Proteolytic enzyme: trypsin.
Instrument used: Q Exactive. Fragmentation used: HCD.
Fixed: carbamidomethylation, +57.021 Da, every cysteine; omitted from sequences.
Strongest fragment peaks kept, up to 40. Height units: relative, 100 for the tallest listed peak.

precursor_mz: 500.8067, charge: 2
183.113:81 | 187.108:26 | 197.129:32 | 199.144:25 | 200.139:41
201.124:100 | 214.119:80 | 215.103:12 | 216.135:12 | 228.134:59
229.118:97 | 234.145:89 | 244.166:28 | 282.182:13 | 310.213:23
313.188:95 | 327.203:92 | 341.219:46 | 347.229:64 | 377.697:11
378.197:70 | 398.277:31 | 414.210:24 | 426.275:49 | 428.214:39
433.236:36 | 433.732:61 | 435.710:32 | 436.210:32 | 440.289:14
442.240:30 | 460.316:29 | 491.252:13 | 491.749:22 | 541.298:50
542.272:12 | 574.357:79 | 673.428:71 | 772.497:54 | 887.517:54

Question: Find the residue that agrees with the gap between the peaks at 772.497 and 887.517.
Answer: It works out to 115.020, which fits aspartate (D) (residue mass 115.027).

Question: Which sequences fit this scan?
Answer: LDVVNLISK (confident)

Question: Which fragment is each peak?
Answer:
201.124 a2
216.135 y2-18
229.118 b2
234.145 y2
313.188 int(VVN)
327.203 int(VNL)
341.219 int(NLI)
347.229 y3
426.275 int(VVNL)
428.214 int(DVVN)
440.289 int(VNLI)
460.316 y4
541.298 b5
574.357 y5
673.428 y6
772.497 y7
887.517 y8

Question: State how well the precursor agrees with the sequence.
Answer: m/z (calc) = 500.8055; error = +2.4 ppm.